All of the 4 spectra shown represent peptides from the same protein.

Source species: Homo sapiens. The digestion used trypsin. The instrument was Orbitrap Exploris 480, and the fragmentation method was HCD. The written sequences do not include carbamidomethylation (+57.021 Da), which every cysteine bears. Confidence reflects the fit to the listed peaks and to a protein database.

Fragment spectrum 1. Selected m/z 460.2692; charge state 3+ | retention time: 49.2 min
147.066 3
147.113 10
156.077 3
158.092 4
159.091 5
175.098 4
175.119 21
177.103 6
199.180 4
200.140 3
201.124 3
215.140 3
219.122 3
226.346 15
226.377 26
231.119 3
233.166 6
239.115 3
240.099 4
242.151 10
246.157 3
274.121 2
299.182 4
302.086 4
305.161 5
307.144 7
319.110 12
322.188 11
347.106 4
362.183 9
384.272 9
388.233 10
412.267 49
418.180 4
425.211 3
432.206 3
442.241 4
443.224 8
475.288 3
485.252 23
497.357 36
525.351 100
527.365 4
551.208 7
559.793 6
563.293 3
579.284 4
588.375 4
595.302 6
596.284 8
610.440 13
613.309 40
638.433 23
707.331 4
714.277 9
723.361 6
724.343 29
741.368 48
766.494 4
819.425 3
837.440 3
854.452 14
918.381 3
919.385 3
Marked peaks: 175.119 (y1 +R), 322.188 (y2 +F), 485.252 (y3 +Y), 613.309 (y4 +Q), 741.368 (y5 +Q), 854.452 (y6 +I), 299.182 (b3 +RAA), 412.267 (b4 +L), 525.351 (b5 +I), 638.433 (b6 +I), 766.494 (b7 +Q), 158.092 (y1-NH3), 305.161 (y2-NH3), 595.302 (y4-H2O), 596.284 (y4-NH3), 724.343 (y5-NH3), 384.272 (a4), 497.357 (a5), 610.440 (a6), 242.151 (internal-IQ)
What it could be:
1) RAALIIQQYFR: 0.99

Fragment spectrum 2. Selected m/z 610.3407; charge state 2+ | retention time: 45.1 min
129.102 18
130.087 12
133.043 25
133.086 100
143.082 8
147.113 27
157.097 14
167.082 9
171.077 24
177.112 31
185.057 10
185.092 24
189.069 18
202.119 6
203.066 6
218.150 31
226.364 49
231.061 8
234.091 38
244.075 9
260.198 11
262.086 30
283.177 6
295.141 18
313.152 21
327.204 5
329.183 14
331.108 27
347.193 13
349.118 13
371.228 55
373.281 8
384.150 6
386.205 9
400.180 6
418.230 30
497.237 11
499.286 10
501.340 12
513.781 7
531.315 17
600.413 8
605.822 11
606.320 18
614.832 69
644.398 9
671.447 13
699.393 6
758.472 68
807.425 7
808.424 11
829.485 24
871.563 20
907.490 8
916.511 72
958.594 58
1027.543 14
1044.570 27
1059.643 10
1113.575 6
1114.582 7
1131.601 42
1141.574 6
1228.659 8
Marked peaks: 147.113 (y1 +K), 260.198 (y2 +I), 373.281 (y3 +I), 501.340 (y4 +Q), 600.413 (y5 +V), 671.447 (y6 +A), 758.472 (y7 +S), 871.563 (y8 +L), 958.594 (y9 +S), 1059.643 (y10 +T), 262.086 (b2 +CT), 349.118 (b3 +S), 129.102 (y1-H2O), 130.087 (y1-NH3), 371.228 (y7-NH3²⁺), 244.075 (b2-H2O), 331.108 (b3-H2O), 133.043 (a1), 234.091 (a2), 386.205 (internal-SAVQ)
What it could be:
1) CTSLSAVQIIK: 0.99

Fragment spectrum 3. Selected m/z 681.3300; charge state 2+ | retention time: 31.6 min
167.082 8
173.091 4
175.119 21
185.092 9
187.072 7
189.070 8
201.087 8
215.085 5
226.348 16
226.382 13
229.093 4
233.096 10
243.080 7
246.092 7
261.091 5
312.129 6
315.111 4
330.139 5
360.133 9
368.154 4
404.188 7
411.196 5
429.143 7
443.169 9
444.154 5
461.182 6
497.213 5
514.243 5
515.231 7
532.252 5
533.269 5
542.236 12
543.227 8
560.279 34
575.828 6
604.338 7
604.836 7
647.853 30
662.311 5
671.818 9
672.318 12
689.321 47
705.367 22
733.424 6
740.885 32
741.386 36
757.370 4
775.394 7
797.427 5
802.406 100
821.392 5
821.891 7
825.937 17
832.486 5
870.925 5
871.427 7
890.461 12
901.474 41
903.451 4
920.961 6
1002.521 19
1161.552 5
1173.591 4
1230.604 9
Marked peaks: 175.119 (y1 +R), 404.188 (y3 +ND), 560.279 (y5 +GV), 689.321 (y6 +E), 802.406 (y7 +I), 901.474 (y8 +V), 1002.521 (y9 +T), 1173.591 (y11 +GN), 1230.604 (y12 +G), 189.070 (b2 +MG), 246.092 (b3 +G), 360.133 (b4 +N), 461.182 (b5 +T), 443.169 (b5-H2O), 444.154 (b5-NH3), 542.236 (b6-H2O), 543.227 (b6-NH3), 672.318 (prec-H2O²⁺), 187.072 (internal-EG), 229.093 (internal-GGN), 330.139 (internal-GGNT)
What it could be:
1) MGGNTVIEGVNDR: 0.99

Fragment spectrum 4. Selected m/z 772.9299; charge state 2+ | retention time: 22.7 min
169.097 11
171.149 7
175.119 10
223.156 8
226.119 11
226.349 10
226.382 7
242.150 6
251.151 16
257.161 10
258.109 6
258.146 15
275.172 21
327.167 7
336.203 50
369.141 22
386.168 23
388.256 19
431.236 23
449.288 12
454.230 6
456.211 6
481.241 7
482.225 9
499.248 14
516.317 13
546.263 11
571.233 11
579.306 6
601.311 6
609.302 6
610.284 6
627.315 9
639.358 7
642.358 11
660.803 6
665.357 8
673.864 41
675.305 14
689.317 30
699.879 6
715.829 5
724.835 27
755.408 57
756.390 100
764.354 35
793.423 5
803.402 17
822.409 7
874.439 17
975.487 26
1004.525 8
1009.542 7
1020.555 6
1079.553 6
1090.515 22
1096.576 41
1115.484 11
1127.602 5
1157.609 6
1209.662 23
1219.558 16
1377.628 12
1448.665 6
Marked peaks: 275.172 (y2 +QK), 388.256 (y3 +L), 639.358 (y5 +NH), 1009.542 (y8 +QEI), 1096.576 (y9 +S), 1209.662 (y10 +L), 673.864 (y11²⁺ +H), 336.203 (b3 +VVH), 449.288 (b4 +L), 793.423 (b7 +SQE), 1020.555 (b9 +IN), 1157.609 (b10 +H), 579.306 (b10²⁺), 699.879 (b12²⁺ +LQ), 257.161 (y2-H2O), 258.146 (y2-NH3), 1079.553 (y9-NH3), 171.149 (a2)
What it could be:
1) VVHLSQEINHLQK: 0.99

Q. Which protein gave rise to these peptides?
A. Unconventional myosin-Vc (MYO5C, Q9NQX4).